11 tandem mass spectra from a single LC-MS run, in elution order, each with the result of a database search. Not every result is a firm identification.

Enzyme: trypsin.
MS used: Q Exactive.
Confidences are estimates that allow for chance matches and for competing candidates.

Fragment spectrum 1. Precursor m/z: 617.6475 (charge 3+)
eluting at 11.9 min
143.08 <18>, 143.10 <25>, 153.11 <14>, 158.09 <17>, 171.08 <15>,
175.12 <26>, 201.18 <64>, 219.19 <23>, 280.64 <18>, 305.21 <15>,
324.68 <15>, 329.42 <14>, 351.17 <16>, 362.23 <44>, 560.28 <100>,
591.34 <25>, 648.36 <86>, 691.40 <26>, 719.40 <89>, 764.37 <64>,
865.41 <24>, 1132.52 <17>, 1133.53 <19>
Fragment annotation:
560.28	y6+
648.36	b4+
764.37	y8+
362.23	b1+
175.12	y1+
591.34	b3+
865.41	y9+
280.64	y6++
143.08	int P[+15.9949]G-CO
158.09	y1-NH3+
305.21	cleaved tag
171.08	int P[+15.9949]G
Best candidate: [+304.2054]-GTQGPP[+15.9949]GATGFP[+15.9949]GSAGR
Confidence in the match: 35%

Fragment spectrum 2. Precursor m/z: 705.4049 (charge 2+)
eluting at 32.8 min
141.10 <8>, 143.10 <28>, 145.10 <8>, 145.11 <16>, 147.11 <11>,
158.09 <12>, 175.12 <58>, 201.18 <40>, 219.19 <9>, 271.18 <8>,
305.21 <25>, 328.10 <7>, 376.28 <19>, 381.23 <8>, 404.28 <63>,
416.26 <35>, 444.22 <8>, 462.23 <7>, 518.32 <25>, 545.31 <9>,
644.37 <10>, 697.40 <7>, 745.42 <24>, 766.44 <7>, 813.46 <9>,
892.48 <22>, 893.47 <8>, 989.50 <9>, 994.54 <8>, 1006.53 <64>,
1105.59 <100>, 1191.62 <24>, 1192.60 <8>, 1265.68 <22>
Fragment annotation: no assignments
Best candidate: no reliable match

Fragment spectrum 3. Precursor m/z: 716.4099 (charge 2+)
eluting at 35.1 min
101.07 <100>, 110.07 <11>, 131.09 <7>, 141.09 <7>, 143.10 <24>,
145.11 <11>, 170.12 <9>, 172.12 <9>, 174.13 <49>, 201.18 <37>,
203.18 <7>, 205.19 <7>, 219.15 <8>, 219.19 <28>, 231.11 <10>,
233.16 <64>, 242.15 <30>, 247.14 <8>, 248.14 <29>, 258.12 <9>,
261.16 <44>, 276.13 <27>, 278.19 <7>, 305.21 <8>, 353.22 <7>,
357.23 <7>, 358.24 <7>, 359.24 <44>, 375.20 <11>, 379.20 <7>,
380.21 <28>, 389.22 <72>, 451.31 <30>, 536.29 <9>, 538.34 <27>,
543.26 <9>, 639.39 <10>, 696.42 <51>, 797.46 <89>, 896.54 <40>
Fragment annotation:
101.07	immonium Q
797.46	y5+
389.22	b3+
233.16	a2+
696.42	y4+
261.16	b2+
896.54	y6+
451.31	y1+
242.15	int LQ
248.14	int QF-CO
538.34	y2+
276.13	int QF
375.20	int QFV
639.39	y3+
536.29	b4+
305.21	cleaved tag
247.14	int FV
219.15	int FV-CO
Best candidate: FLQFVTGTSK[+304.2054]
Confidence in the match: 99%
Share of listed intensity explained: 66%

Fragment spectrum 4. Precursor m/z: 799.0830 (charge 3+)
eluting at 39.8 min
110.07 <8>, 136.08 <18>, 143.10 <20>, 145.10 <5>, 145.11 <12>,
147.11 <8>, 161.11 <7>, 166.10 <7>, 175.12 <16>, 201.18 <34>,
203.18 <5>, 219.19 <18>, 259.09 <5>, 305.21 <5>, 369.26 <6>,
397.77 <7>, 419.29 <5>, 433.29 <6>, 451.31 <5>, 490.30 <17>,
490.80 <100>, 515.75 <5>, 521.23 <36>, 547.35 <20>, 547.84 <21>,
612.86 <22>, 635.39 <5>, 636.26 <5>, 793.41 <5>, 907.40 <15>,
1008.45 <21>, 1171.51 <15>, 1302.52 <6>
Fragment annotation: no assignments
Best candidate: not identified

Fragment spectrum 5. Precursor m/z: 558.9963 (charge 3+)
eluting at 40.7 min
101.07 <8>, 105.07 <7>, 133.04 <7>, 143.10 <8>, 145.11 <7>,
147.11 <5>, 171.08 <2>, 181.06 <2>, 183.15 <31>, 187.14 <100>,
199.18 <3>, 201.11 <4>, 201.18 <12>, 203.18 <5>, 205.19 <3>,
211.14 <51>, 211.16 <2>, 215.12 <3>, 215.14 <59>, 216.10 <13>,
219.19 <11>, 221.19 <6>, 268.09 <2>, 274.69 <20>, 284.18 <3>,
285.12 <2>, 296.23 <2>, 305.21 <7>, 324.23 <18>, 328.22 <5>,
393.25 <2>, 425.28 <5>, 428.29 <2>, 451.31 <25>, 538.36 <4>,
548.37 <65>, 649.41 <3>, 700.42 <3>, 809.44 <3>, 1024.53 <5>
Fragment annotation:
187.14	a2+
548.37	y2+
215.14	b2+
211.14	int IP
183.15	int IP-CO
451.31	y1+
274.69	y2++
324.23	int IIP
216.10	int SQ
101.07	immonium Q
133.04	immonium C(cam)
305.21	cleaved tag
425.28	b4+
328.22	b3+
1024.53	y6+
538.36	b5+
809.44	y4+
649.41	y3+
Best candidate: TIIPLISQC[+57.0215]TPK[+304.2054]
Confidence in the match: 99%
Share of listed intensity explained: 81%

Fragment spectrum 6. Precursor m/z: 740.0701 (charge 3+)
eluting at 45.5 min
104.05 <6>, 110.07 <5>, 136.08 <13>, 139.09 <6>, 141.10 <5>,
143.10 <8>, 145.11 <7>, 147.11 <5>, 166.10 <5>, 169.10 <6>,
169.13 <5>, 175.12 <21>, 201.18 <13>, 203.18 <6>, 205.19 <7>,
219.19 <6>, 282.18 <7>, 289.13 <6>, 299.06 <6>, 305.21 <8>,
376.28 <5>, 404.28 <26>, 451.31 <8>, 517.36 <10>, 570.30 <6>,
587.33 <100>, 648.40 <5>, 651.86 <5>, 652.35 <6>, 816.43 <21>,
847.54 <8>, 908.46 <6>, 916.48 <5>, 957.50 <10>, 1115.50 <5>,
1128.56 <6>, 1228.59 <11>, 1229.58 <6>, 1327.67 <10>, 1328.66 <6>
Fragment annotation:
587.33	y5+
404.28	b1+
175.12	y1+
816.43	b12++
517.36	b2+
282.18	int PAL
169.10	int PA
570.30	y5-NH3+
652.35	b9++ isotope
1128.56	y10+
104.05	immonium M
289.13	y2-NH3+
376.28	a1+
141.10	int PA-CO
916.48	y8+
648.40	b3+
651.86	b9++
Best candidate: [+304.2054]-VLMATNRPDTLDPALMR
Confidence in the match: 90%
Share of listed intensity explained: 59%

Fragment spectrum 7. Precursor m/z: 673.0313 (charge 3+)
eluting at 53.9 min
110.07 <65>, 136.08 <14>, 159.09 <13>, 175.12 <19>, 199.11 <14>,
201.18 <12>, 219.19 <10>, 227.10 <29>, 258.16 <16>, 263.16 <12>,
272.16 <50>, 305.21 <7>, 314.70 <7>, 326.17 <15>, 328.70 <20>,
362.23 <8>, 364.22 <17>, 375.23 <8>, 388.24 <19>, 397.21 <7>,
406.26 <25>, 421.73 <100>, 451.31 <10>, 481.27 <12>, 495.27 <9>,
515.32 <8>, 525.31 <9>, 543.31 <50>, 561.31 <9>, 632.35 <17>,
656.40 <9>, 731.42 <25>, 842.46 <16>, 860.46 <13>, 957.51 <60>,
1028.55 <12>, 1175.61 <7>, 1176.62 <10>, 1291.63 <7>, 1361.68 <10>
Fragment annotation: no assignments
Best candidate: unknown

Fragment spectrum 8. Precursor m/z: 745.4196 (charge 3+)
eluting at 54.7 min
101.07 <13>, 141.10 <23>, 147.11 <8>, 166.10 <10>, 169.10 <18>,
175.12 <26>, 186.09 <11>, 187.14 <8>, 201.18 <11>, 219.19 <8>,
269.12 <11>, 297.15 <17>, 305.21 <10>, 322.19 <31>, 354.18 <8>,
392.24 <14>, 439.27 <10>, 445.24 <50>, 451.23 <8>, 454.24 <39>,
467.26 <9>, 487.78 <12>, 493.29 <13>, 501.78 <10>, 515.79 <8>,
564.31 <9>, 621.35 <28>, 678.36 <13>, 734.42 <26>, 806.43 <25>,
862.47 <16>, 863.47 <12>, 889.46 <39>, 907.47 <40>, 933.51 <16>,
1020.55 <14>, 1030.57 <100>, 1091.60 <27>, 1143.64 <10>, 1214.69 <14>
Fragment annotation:
1030.57	y9+
907.47	b6+
889.46	b6-H2O+
322.19	y2+
621.35	b3+
1091.60	b8+
734.42	y6+
175.12	y1+
806.43	b5+
141.10	int PA-CO
169.10	int PA
297.15	int PAQ
862.47	y7+
933.51	y8+
1214.69	y11+
392.24	b1+
1020.55	b7+
101.07	immonium Q
678.36	b4+
493.29	b2+
186.09	int QG
305.21	cleaved tag
1143.64	y10+
564.31	y4+
467.26	y8++
354.18	int PAQG
451.23	y3+
515.79	y9++
Best candidate: [+304.2054]-STQGQTIALPAQGLIEFR
Confidence in the match: 99%
Share of listed intensity explained: 76%

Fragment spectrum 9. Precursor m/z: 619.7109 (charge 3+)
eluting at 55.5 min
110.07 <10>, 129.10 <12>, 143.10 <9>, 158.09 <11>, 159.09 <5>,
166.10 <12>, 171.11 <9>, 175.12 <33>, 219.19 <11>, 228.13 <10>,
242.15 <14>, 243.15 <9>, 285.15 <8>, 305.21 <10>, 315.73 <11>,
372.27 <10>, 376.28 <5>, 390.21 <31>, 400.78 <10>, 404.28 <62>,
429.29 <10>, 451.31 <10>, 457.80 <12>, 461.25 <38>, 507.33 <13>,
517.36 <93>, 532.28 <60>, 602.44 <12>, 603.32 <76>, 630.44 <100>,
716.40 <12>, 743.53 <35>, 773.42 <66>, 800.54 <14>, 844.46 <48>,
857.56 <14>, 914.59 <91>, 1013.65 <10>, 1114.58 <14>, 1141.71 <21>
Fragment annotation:
630.44	b3+
517.36	b2+
914.59	b7+
404.28	b1+
743.53	b4+
1114.58	y12+
857.56	b6+
800.54	b5+
602.44	a3+
228.13	int IGG
305.21	cleaved tag
171.11	int IG
285.15	int IGGG
376.28	a1+
Best candidate: [+304.2054]-VLIIGGGDGGVLREVV
Confidence in the match: 85%
Share of listed intensity explained: 46%

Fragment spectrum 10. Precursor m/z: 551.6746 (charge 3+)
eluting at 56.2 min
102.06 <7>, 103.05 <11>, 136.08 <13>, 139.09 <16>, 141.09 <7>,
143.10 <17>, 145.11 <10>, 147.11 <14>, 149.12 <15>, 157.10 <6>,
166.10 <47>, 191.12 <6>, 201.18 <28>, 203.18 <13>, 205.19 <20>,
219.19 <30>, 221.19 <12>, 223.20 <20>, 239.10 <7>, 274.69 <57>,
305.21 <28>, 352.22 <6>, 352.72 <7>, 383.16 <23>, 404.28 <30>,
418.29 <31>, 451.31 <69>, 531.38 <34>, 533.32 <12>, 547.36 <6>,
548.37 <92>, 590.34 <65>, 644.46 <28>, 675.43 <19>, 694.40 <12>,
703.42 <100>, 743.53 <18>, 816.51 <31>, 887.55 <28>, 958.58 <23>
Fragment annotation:
703.42	b4+
548.37	y2+
451.31	y1+
590.34	b3+
274.69	y2++
816.51	b5+
404.28	b1+
305.21	cleaved tag
675.43	a4+
Best candidate: [+304.2054]-VDALLSAQPK[+304.2054] at M+3
Confidence in the match: 99%
Share of listed intensity explained: 48%

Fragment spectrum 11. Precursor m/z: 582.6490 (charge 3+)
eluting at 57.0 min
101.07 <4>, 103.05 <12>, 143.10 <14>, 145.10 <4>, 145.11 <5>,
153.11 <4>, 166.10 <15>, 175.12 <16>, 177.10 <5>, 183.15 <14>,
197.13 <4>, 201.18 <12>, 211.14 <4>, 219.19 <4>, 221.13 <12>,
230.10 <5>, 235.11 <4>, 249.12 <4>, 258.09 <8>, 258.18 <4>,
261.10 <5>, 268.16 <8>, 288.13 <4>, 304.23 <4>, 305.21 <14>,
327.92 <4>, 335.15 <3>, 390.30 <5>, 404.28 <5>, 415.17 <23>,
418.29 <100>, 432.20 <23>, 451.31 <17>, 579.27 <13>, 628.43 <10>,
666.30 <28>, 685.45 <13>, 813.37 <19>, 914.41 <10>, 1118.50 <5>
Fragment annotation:
418.29	b1+
666.30	y5+
432.20	y3+
415.17	y3-NH3+
813.37	y6+
175.12	y1+
305.21	cleaved tag
183.15	int PL-CO
579.27	y4+
685.45	b4+
221.13	int FT-CO
914.41	y7+
628.43	b3+
268.16	int PLG
258.09	int PC[+57.0215]
390.30	a1+
1118.50	y9+
230.10	int PC[+57.0215]-CO
249.12	int FT
235.11	int FS
211.14	int PL
335.15	y2+
Best candidate: [+304.2054]-LPLGFTFSFPC[+57.0215]R
Confidence in the match: 99%
Share of listed intensity explained: 73%